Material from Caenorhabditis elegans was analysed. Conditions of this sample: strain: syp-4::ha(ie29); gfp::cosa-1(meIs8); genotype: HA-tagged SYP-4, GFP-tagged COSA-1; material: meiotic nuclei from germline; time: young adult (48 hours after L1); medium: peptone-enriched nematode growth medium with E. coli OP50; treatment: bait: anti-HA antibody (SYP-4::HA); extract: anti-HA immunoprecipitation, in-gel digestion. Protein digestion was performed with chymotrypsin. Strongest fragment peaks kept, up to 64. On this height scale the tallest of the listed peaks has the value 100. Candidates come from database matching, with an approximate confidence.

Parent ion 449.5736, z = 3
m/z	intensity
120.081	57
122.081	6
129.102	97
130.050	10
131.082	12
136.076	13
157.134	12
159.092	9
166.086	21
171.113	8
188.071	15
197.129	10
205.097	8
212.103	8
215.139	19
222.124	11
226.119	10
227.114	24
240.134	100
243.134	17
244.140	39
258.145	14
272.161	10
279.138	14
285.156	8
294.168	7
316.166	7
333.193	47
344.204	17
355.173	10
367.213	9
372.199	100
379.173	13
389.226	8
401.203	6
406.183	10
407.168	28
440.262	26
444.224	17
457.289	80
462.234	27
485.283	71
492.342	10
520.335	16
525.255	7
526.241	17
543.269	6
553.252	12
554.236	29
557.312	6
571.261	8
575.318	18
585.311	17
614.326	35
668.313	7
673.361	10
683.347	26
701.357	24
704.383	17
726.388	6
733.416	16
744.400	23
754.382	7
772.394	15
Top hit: SRQIESAIEKW
Reliability: secure, 99%
Mods: none | Elemental formula: C59H95N17O19 | Calculated mass: 1345.6990 Da | Cleavages seen: 9 of 10 | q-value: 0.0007 | Taxon: Caenorhabditis elegans | Observed mass: 1345.699 Da
Peak annotations: 205.097: y1 | 333.193: y2 | 462.234: y3 | 575.318: y4 | 244.140: b2 | 372.199: b3 | 485.283: b4 | 614.326: b5 | 701.357: b6 | 772.394: b7 | 316.166: y2-NH3 | 444.224: y3-H2O | 557.312: y4-H2O | 227.114: b2-NH3 | 355.173: b3-NH3 | 683.347: b6-H2O | 754.382: b7-H2O | 344.204: a3 | 457.289: a4 | 673.361: a6 | 744.400: a7 | 272.161: internal SAI | 401.203: internal IESA | 159.092: W immonium